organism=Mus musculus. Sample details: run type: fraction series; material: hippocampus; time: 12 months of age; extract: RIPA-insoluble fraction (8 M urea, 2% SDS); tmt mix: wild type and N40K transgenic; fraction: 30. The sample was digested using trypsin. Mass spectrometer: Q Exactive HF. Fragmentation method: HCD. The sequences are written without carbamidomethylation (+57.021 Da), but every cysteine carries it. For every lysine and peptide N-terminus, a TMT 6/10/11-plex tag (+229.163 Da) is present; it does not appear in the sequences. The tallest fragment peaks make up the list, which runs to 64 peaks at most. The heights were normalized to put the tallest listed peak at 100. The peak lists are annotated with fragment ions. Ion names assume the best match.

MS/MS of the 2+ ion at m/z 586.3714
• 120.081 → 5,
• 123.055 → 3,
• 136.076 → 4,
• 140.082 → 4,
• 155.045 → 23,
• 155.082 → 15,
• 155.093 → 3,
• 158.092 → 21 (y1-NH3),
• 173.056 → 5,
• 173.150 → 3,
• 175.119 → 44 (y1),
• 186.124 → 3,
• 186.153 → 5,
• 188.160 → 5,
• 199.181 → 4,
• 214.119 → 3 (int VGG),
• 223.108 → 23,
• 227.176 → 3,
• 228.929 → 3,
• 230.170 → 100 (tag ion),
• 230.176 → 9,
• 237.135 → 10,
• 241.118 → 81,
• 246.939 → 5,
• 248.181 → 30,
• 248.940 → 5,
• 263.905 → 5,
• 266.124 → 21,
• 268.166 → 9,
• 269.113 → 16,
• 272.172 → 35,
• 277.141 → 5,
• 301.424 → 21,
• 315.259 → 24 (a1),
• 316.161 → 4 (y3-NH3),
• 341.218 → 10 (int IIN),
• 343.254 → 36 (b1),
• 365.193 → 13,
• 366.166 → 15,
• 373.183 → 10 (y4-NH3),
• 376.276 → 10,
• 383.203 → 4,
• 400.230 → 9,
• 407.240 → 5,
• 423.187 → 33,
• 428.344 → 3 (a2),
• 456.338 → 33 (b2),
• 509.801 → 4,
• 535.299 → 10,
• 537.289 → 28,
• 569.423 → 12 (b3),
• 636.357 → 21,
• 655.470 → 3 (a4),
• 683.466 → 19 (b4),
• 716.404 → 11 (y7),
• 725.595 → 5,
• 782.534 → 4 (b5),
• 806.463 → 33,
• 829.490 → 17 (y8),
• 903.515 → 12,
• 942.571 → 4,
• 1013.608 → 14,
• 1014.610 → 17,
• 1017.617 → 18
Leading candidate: IIINVGGTR (0.99)
Modifications: only the fixed ones | Calculated mass: 1170.7287 Da | Backbone bonds with an ion: 6 of 8 | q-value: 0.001 | From protein: Voltage-gated potassium channel KCNC4 (Kcnc4, Q8R1C0) | Organism: Mus musculus | Neutral mass: 1170.728 Da | Order not fixed by the main ion series: G6-T8